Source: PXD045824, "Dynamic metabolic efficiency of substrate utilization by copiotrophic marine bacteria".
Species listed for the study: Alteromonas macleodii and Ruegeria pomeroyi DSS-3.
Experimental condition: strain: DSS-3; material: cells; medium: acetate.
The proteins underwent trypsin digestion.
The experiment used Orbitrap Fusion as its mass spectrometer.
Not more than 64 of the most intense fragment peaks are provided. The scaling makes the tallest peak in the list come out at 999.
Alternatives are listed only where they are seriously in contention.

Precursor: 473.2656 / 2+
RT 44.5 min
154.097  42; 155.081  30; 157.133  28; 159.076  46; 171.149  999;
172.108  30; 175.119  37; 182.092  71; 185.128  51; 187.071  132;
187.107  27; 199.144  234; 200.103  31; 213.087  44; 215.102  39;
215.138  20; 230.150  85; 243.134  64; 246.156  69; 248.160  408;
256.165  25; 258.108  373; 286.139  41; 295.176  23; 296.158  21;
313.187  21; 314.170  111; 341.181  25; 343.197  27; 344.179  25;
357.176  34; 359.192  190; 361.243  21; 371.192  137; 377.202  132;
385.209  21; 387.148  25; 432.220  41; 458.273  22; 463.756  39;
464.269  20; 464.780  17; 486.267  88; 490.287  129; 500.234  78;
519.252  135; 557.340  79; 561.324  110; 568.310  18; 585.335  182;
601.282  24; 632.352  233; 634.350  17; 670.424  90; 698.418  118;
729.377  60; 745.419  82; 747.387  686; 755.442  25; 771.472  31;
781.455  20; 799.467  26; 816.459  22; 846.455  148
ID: VVDAALETK [near certain]
Theoretical neutral mass: 944.5179 Da
Error: -1.3 ppm
Cleavages seen: 7 of 8
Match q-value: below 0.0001
Protein match: Ribosome-recycling factor (frr, Q5LSV2)
Protein positions: 172-180
Taxon: Ruegeria pomeroyi
Fragment assignments:
a2	171.15
y7	747.39
y2	248.16
int(DAA)	258.11
b2	199.14
y3-H2O	359.19
y8	846.46
int(DAAL)	371.19
int(DA)	187.07
y3	377.20
y4	490.29
b3	314.17
y5	561.32
y2-H2O	230.15
int(LE)	243.13
y7-H2O	729.38
int(AL)	185.13
int(DA-CO)	159.08
int(VDA)	286.14
int(VD)	215.10
int(VDAA)	357.18
int(AL-CO)	157.13
int(VD-CO)	187.11
int(AAL)	256.17
int(LET)	344.18
b4	385.21
b3-H2O	296.16
int(LE-CO)	215.14
Looks chimeric with: RDTLVLTK, charge 2, m/z 473.29; its peaks: y3 361.24, b4 486.27, b5 585.34, b6 698.42, b7 799.47